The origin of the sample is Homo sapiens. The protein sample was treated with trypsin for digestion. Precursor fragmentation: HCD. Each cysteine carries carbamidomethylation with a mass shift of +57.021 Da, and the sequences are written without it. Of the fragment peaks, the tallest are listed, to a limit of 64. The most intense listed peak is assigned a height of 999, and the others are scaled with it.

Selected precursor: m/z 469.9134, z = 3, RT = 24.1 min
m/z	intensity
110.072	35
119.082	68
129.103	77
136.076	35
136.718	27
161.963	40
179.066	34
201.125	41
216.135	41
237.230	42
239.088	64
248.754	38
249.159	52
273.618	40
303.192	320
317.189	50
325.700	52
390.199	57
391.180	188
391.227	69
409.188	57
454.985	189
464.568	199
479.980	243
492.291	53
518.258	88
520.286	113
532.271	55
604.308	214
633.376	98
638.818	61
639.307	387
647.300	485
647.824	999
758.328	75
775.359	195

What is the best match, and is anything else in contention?
ISRYIQEQNEK
Estimated confidence: 99%

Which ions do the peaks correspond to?
129.103 y_1-H2O, 136.076 imm. Y, 201.125 b_2, 317.189 b_5++, 390.199 y_3, 492.291 a_4, 518.258 y_4, 520.286 b_4, 604.308 y_9++, 633.376 b_5, 638.818 y_10-H2O++, 639.307 y_10-NH3++, 647.300 y_5, 647.824 y_10++, 758.328 y_6-NH3, 775.359 y_6

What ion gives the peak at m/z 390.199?
The m/z 390.199 peak is y_3, meaning the last 3 residues (NEK), charge 1+.

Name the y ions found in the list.
y3, y4, y5, y6, y9 and y10.

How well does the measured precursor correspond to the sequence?
Error +2.1 ppm vs. calculated m/z 469.9124.

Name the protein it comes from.
Golgin subfamily A member 7B (GOLGA7B, Q2TAP0), residues 102 to 112.